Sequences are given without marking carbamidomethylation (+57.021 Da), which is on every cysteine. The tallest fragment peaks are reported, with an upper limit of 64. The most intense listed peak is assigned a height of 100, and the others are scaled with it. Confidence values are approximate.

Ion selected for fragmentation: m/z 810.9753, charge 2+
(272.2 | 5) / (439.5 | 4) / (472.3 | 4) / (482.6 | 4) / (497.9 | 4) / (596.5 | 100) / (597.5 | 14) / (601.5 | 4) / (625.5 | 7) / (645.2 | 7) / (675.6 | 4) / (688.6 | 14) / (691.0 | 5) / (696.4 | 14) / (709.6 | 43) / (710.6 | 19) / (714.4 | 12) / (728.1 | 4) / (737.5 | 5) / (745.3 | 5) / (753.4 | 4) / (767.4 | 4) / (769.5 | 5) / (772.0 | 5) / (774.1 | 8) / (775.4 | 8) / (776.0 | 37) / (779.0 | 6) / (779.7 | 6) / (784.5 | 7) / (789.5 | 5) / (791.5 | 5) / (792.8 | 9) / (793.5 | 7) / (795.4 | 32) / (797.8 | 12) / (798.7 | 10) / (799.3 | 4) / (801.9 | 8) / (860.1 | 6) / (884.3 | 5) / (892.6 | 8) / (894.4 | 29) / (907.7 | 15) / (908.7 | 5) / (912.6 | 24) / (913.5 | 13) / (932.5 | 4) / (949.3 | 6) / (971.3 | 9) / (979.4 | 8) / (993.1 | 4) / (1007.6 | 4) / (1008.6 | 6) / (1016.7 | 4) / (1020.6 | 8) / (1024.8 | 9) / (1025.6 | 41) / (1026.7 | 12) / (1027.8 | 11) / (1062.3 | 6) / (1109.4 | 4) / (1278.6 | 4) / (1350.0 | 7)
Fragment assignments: 272.2: y2 | 472.3: b5 | 596.5: y6 | 597.5: y6 13C | 696.4: b7-H2O | 709.6: y7 | 710.6: y7 13C | 714.4: b7 | 791.5: y8-NH3 | 801.9: parent-H2O++ | 907.7: y9 | 908.7: y9 13C | 912.6: b9 | 913.5: b9 13C | 1007.6: b10-H2O | 1025.6: b10 | 1026.7: b10 13C
Call: TLEGAEIVVIPAGVPR
Certainty: 0.90
Elemental formula: C73H125N19O22
Calculated mass: 1619.9247 Da
Precursor mass error: +7.0 ppm
Matched intensity: 48%
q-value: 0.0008
Protein's organism: Serendipita vermifera

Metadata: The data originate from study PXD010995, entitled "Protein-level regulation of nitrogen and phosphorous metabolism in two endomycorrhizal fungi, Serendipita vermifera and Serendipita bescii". Sample from Serendipita vermifera MAFF 305830. The sample: method: 2D LC-MS/MS, LTQ Orbitrap. The sample was digested using trypsin. The fragment scans are low resolution (about ±0.5 m/z).